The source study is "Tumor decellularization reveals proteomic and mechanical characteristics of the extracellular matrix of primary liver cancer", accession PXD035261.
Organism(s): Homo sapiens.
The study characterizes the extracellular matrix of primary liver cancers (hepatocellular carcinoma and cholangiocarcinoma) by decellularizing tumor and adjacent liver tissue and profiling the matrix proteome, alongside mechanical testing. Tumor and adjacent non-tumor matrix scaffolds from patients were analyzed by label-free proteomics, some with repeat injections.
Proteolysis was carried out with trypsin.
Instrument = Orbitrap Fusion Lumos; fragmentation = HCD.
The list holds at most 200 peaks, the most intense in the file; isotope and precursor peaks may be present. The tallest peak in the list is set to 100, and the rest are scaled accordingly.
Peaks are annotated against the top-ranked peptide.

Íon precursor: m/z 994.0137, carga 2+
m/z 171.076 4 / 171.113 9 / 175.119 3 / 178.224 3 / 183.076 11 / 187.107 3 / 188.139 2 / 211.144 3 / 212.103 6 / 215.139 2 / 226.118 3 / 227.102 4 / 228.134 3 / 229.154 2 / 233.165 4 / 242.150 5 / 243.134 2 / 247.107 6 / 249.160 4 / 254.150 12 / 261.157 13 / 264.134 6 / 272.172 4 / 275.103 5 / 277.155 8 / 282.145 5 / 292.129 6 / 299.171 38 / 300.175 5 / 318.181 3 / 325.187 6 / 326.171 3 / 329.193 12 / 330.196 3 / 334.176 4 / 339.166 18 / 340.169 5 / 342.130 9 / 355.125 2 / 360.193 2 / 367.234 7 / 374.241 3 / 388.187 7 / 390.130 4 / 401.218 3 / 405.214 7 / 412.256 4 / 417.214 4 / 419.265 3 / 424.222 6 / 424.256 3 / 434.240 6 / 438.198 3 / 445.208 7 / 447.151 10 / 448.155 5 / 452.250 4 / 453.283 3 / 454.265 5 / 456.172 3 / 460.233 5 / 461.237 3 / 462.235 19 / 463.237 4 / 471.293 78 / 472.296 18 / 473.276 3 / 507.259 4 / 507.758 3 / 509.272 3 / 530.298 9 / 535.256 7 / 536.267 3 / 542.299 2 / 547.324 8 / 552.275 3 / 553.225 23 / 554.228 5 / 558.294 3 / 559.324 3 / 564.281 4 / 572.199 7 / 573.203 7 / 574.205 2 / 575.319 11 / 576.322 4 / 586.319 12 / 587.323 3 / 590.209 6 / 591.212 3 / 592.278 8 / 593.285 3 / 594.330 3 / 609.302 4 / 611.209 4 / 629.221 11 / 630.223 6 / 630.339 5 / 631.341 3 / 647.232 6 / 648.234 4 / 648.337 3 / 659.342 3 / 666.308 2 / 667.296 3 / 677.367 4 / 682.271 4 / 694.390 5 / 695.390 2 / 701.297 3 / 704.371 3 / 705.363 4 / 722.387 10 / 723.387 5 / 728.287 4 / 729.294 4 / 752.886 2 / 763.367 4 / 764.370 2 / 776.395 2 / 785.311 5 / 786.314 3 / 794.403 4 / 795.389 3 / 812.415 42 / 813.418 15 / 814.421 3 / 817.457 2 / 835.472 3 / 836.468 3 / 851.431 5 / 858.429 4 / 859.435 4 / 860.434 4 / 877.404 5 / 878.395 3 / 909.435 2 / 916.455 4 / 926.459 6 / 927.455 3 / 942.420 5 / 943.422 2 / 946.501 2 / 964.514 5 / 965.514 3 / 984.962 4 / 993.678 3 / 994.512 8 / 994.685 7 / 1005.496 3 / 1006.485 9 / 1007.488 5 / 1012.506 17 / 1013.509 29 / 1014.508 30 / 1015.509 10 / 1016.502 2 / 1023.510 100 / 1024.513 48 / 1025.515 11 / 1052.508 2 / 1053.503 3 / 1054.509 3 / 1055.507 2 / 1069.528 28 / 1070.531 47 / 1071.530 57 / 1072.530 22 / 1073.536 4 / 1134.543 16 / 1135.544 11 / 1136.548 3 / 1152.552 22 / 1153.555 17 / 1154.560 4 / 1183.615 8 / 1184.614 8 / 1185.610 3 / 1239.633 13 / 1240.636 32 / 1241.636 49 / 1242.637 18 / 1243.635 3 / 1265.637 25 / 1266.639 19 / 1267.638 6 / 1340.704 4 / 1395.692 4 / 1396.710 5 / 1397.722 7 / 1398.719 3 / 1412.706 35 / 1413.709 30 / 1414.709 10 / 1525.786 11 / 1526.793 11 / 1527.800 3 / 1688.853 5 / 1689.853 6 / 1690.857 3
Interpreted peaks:
ion	m/z
b2	171.11
internal PL	211.14
internal PN	212.10
internal LE-CO	215.14
internal EP	227.10
internal LN	228.13
internal LQ	242.15
internal LE	243.13
internal YL-CO	249.16
y2	261.16
internal QY-CO	264.13
internal YL	277.16
b3-NH3	282.15
internal QY	292.13
b3	299.17
b3 iso1	300.18
internal PLN	325.19
internal DPL	326.17
internal PED	342.13
y3	374.24
internal LQY	405.21
internal YLF	424.22
a4	434.24
internal EPNP	438.20
b4-NH3	445.21
y4-H2O	453.28
y4-NH3	454.27
internal NPED	456.17
b4	462.24
b4 iso1	463.24
y4	471.29
y4 iso1	472.30
a5	547.32
internal PNPED	553.23
internal PNPED iso1	554.23
b5-NH3	558.29
b5	575.32
b5 iso1	576.32
y5	586.32
y5 iso1	587.32
internal PEDPLN	666.31
a6	694.39
a6 iso1	695.39
b6-H2O	704.37
b6-NH3	705.36
b6	722.39
b6 iso1	723.39
y7-H2O	794.40
y7-NH3	795.39
y7	812.42
y7 iso1	813.42
y7 iso2	814.42
b7-H2O	817.46
b7	835.47
b7 iso1	836.47
y8-NH3	909.44
y8	926.46
y8 iso1	927.46
b8-H2O	946.50
b8	964.51
b8 iso1	965.51
y9-H2O	1005.50
y9-NH3	1006.49
y9-NH3 iso1	1007.49
y9	1023.51
y9 iso1	1024.51
y9 iso2	1025.52
y10-H2O	1134.54
y10-H2O iso1	1135.54
y10-H2O iso2	1136.55
y10	1152.55
y10 iso1	1153.56
y10 iso2	1154.56
y11	1265.64
y11 iso1	1266.64
y11 iso2	1267.64
y12-NH3	1395.69
y12	1412.71
y12 iso1	1413.71
y12 iso2	1414.71
y13	1525.79
y13 iso1	1526.79
y13 iso2	1527.80
y14	1688.85
y14 iso1	1689.85
y14 iso2	1690.86
Hits:
1) GLQYLFLEPNPEDPLNK - confident, 99%
Molecular formula: C92H139N21O28 | Precursor error: +1.5 ppm | Explained intensity: 53% | Cleavages seen: 13 of 16 | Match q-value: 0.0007 | From protein: NEDD8-conjugating enzyme Ubc12 (UBE2M, P61081) | Specificity: one end was not made by the enzyme